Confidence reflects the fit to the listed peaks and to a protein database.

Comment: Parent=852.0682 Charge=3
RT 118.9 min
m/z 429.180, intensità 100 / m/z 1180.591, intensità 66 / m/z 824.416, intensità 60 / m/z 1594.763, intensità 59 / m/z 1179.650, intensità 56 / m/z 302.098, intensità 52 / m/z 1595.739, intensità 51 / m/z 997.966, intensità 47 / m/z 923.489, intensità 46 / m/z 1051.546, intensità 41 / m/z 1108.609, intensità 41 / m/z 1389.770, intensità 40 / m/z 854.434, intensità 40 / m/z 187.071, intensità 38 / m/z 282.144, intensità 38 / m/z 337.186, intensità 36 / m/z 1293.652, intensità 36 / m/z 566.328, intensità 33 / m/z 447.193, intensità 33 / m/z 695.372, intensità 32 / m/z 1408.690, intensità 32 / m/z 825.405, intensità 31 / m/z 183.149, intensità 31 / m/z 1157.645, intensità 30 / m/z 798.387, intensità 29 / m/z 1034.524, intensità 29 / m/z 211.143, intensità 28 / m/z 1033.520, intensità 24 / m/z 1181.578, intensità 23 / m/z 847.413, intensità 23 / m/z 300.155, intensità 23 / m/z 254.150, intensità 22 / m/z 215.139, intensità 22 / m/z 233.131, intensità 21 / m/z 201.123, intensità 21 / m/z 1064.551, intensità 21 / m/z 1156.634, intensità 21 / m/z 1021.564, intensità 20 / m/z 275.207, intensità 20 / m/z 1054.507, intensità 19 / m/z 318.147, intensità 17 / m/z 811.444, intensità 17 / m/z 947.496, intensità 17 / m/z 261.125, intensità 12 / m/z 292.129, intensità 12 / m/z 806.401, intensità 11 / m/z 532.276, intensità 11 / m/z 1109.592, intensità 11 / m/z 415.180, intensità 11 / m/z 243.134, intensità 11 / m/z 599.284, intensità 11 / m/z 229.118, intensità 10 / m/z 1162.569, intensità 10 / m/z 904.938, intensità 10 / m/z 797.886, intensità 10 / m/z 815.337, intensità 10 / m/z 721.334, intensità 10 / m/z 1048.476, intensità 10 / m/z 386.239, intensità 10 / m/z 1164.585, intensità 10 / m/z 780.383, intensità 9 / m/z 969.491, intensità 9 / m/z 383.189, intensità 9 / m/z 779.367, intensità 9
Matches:
1. EGIM[Oxidation]IGEDVGEDLEQVEEYQKK, probability 99%
Elemental formula: C108H172N26O43S | Calculated monoisotopic mass: 2553.1792 Da | Mass error: +1.4 ppm | Share of listed intensity explained: 62% | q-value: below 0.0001 | Protein: SPTA (MEDL_68691, A0A8S3VPY6) | Taxon: Mytilus edulis | Observed mass: 2553.183 Da | Residues the ladder does not order: E1-G2, G6-E7, G10-E11, Y19-Q20
Peak annotations:
m/z 429.180, intensità 100 b4-H2O / m/z 1180.591, intensità 66 y9 / m/z 824.416, intensità 60 y6 / m/z 1594.763, intensità 59 y13 / m/z 1179.650, intensità 56 n/a / m/z 302.098, intensità 52 int. GED / m/z 1595.739, intensità 51 n/a / m/z 997.966, intensità 47 y17^2 / m/z 923.489, intensità 46 y7 / m/z 1051.546, intensità 41 y8 / m/z 1108.609, intensità 41 n/a / m/z 1389.770, intensità 40 n/a / m/z 854.434, intensità 40 n/a / m/z 187.071, intensità 38 b2 / m/z 282.144, intensità 38 b3-H2O / m/z 337.186, intensità 36 n/a / m/z 1293.652, intensità 36 y10 / m/z 566.328, intensità 33 y4 / m/z 447.193, intensità 33 b4 / m/z 695.372, intensità 32 y5 / m/z 1408.690, intensità 32 y11 / m/z 825.405, intensità 31 n/a / m/z 183.149, intensità 31 n/a / m/z 1157.645, intensità 30 n/a / m/z 798.387, intensità 29 n/a / m/z 1034.524, intensità 29 y8-NH3 / m/z 211.143, intensità 28 n/a / m/z 1033.520, intensità 24 y8-H2O / m/z 1181.578, intensità 23 n/a / m/z 847.413, intensità 23 y14^2 / m/z 300.155, intensità 23 b3 / m/z 254.150, intensità 22 n/a / m/z 215.139, intensità 22 int. LE-CO / m/z 233.131, intensità 21 int. IM[Oxidation]-CO / m/z 201.123, intensità 21 int. DL-CO / m/z 1064.551, intensità 21 n/a / m/z 1156.634, intensità 21 n/a / m/z 1021.564, intensità 20 n/a / m/z 275.207, intensità 20 y2 / m/z 1054.507, intensità 19 y18^2 / m/z 318.147, intensità 17 int. GIM[Oxidation] / m/z 811.444, intensità 17 n/a / m/z 947.496, intensità 17 n/a / m/z 261.125, intensità 12 int. IM[Oxidation] / m/z 292.129, intensità 12 int. YQ / m/z 806.401, intensità 11 y6-H2O / m/z 532.276, intensità 11 n/a / m/z 1109.592, intensità 11 n/a / m/z 415.180, intensità 11 int. IGED / m/z 243.134, intensità 11 int. LE / m/z 599.284, intensità 11 b6-H2O / m/z 229.118, intensità 10 int. DL / m/z 1162.569, intensità 10 y9-H2O / m/z 904.938, intensità 10 y15^2 / m/z 797.886, intensità 10 y13^2 / m/z 815.337, intensità 10 n/a / m/z 721.334, intensità 10 n/a / m/z 1048.476, intensità 10 n/a / m/z 386.239, intensità 10 y3-NH3 / m/z 1164.585, intensità 10 n/a / m/z 780.383, intensità 9 n/a / m/z 969.491, intensità 9 n/a / m/z 383.189, intensità 9 n/a / m/z 779.367, intensità 9 n/a

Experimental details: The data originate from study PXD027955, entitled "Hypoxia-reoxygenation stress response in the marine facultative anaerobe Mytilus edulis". Organism(s): Mytilus edulis. Sample conditions: material: digestive gland mitochondria; extract: phosphoprotein enrichment; treatment: hypoxia-reoxygenation (10 min anoxia, 15 min reoxygenation). The digest was prepared with trypsin. Spectra from Q Exactive.